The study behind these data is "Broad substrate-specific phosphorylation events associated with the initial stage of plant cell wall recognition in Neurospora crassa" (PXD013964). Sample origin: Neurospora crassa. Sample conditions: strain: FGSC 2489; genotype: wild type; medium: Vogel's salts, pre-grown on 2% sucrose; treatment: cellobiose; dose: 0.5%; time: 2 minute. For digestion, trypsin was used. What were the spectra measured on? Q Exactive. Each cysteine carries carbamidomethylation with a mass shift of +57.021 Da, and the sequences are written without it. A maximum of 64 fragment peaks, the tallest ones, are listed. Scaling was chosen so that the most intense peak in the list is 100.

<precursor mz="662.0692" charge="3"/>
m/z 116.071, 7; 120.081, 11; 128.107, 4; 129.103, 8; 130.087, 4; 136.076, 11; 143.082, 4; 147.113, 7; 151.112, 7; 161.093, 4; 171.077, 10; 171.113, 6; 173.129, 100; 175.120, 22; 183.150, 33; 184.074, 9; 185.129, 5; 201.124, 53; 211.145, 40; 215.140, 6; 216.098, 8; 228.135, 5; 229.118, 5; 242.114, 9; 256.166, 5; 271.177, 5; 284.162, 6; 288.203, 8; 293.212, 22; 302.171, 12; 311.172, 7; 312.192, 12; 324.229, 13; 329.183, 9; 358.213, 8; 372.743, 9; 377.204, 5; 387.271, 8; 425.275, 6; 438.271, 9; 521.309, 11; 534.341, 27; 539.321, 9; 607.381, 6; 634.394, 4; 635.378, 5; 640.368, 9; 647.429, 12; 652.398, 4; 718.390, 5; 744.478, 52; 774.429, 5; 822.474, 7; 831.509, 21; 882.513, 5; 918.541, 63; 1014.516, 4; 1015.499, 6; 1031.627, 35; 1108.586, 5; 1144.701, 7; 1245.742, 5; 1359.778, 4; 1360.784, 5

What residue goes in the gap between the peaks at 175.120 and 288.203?
With a residue mass of 113.084, leucine or isoleucine (L/I) matches the gap of 113.083.

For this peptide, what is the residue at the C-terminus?
R = arginine.

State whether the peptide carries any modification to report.
No reportable modification.

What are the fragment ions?
F immonium at 120.081 | a2 at 173.129 | y1 at 175.120 | int. PL-CO at 183.150 | b2 at 201.124 | int. PL at 211.145 | int. IT at 215.140 | int. NT at 216.098 | int. IN at 228.135 | y2-NH3 at 271.177 | b3-H2O at 284.162 | y2 at 288.203 | b3 at 302.171 | int. INT-H2O at 311.172 | int. ITP at 312.192 | int. PLI at 324.229 | int. INT at 329.183 | int. PLF at 358.213 | y6 2+ at 372.743 | y3 at 387.271 | int. ITPL at 425.275 | int. PLIN at 438.271 | y4 at 534.341 | int. PLINT at 539.321 | b6-H2O at 607.381 | y5 at 647.429 | y6 at 744.478 | b8-H2O at 822.474 | y7 at 831.509 | y8 at 918.541 | y9 at 1031.627 | y10 at 1144.701 | y11 at 1245.742

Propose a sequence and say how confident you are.
SITPLINTLLSSPLFVLR (very high, 99%)

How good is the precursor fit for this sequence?
The theoretical m/z is 662.0662, which gives an error of +4.5 ppm.